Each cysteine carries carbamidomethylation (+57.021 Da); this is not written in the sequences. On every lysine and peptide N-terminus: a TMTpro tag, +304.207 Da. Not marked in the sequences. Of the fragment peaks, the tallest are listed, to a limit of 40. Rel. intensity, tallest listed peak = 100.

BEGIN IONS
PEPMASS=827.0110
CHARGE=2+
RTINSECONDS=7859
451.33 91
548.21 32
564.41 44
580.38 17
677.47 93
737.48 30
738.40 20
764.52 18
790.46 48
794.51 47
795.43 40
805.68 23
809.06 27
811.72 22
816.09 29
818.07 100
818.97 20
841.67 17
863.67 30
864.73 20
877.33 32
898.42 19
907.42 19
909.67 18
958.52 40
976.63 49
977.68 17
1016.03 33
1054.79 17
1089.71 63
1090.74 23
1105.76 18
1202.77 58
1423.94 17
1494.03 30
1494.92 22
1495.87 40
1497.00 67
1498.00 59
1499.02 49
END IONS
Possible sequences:
#1 NEELSVLLK 0.99
Chemical formula: C62[13C]14H131N13[15N]4O22
Calculated mass: 1652.0006 Da
Precursor mass error: +4.2 ppm
Source protein: Protein CIP2A (CIP2A, Q8TCG1)
Location: 686-694
Neutral mass: 1652.007 Da
Ions assigned:
451.33 → y1
548.21 → b2
564.41 → y2
677.47 → y3 or b3
790.46 → b4
818.07 → precursor-H2O^2
863.67 → y5
864.73 → y5 isotope
877.33 → b5
958.52 → b6-H2O
976.63 → y6
977.68 → y6 isotope
1089.71 → b7
1090.74 → b7 isotope
1105.76 → y7
1202.77 → b8

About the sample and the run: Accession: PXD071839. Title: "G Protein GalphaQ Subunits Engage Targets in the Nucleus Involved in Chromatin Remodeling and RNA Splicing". The specimen is from Homo sapiens. Experimental condition: strain: HEK293A; material: cells; extract: streptavidin pulldown of biotinylated proteins; multiplexed conditions: Galphaq(Q209L)-TurboID, Galphaq(wild type)-TurboID, TurboID-CaaX control. Proteins were proteolysed with trypsin. Spectra from Orbitrap Fusion, fragmentation method CID. Fragment m/z values are accurate only to about 0.5.